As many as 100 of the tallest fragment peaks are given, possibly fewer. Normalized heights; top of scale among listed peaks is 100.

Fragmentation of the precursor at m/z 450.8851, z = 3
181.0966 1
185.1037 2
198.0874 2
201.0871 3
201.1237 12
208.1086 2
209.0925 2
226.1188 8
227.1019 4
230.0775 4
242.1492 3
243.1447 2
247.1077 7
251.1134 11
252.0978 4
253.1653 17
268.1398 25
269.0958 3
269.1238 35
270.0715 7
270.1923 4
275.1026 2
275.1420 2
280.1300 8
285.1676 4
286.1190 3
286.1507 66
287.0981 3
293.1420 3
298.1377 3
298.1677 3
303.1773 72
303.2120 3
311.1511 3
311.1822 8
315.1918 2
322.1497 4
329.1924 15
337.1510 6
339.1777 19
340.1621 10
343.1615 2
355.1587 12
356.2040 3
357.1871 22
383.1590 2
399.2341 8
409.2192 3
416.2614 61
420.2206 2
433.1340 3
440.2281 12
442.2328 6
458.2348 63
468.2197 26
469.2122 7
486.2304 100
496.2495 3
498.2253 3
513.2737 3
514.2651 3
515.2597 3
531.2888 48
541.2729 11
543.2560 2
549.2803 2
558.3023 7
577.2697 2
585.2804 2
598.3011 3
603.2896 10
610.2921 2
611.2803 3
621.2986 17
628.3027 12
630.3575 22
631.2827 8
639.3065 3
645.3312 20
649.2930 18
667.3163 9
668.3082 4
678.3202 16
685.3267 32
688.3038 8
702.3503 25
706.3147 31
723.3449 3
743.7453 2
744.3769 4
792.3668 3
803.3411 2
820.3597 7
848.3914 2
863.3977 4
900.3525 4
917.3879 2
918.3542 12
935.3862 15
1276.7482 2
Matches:
1. ERAEYGNDLQR - 99%
Chemical formula: C55H87N19O21
Precursor error: +0.8 ppm
Bond coverage: 8 of 10
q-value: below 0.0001
Source protein: Paraflagellar rod component par4 (LMXM_05_0040, E9AKA8)
Position in protein: 393-403
Taxon: Leishmania mexicana
Peak identities:
201.0871	internal-AE
230.0775	internal-ND
242.1492	internal-LQ
268.1398	b2-H2O
269.1238	b2-NH3
285.1676	y2-H2O
286.1507	b2
287.0981	internal-GND
303.1773	y2
329.1924	a3
339.1777	b3-H2O
340.1621	b3-NH3
343.1615	internal-NDL
357.1871	b3
399.2341	y3-NH3
416.2614	y3
458.2348	a4
468.2197	b4-H2O
486.2304	b4
513.2737	y4-H2O
514.2651	y4-NH3
531.2888	y4
621.2986	a5
628.3027	y5-NH3
631.2827	b5-H2O
645.3312	y5
649.2930	b5
678.3202	a6
685.3267	y6-NH3
688.3038	b6-H2O
702.3503	y6
706.3147	b6
792.3668	a7
820.3597	b7
848.3914	y7-NH3
918.3542	b8-NH3
935.3862	b8

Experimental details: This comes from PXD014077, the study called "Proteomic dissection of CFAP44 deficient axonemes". Sample organism: Leishmania mexicana MHOM/GT/2001/U1103. Promastigotes extracted with 1% octylglucoside, then 1M NaCl; flagellar skeletons purified by sucrose gradient centrifugation; FASP tryptic digestion; LC-MS/MS on Q Exactive; label-free quantitation (SINQ). Sample conditions: strain: MHOM/GT/2001/U1103 Cas9 T7; material: flagellar skeletons (axonemes) of promastigotes; genotype: parental (Cas9 T7); extract: detergent- and salt-insoluble flagellar skeleton fraction. Proteins were proteolysed with trypsin. Peptides were fragmented with HCD and the spectra were recorded on Q Exactive.